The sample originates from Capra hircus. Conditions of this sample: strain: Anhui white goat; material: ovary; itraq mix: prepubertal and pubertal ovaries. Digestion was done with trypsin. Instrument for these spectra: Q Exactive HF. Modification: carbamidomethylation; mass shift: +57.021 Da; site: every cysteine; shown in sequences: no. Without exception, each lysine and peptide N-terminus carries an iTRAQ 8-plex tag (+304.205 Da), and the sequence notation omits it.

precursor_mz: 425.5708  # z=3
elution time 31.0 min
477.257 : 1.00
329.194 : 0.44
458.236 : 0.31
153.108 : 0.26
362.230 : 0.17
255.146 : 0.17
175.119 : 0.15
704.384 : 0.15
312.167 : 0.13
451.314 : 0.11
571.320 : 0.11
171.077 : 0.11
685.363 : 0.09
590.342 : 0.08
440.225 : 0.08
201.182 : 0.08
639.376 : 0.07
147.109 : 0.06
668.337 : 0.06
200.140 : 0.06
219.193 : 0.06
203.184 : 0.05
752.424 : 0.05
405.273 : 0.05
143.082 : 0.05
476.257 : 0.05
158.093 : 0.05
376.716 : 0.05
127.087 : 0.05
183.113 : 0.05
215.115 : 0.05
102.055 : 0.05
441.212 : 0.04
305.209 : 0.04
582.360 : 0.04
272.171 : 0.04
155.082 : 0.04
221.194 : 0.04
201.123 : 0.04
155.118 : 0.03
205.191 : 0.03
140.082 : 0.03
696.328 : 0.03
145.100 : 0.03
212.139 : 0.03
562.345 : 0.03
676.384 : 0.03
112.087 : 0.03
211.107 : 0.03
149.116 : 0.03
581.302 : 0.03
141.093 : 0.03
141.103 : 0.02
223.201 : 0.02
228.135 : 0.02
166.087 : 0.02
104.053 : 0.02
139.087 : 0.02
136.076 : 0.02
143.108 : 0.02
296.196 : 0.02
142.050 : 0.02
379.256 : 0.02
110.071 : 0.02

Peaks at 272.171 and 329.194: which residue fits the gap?
gap=57.023; residue=glycine (G); residue mass=57.021

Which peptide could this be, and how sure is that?
GDINIEGPR
Match probability: 99%
Other possibilities: none in contention

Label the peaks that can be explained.
477.257 -> b2; 329.194 -> y3; 458.236 -> y4; 362.230 -> b1; 255.146 -> y2-17; 175.119 -> y1; 704.384 -> b4; 312.167 -> y3-17; 571.320 -> y5; 685.363 -> y6; 590.342 -> b3; 440.225 -> y4-18; 668.337 -> y6-17; 200.140 -> IN-28 internal; 158.093 -> y1-17; 127.087 -> GP-28 internal; 102.055 -> immonium E; 441.212 -> y4-17; 272.171 -> y2; 155.082 -> GP internal; 562.345 -> a3; 112.087 -> immonium R-17; 228.135 -> IN internal

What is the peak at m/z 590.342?
Identity of m/z 590.342: b3 - the first 3 residues (GDI), charge 1+.

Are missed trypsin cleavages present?
No missed cleavages.

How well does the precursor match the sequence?
The calculated m/z equals 425.5717; accordingly, the error equals -2.2 ppm.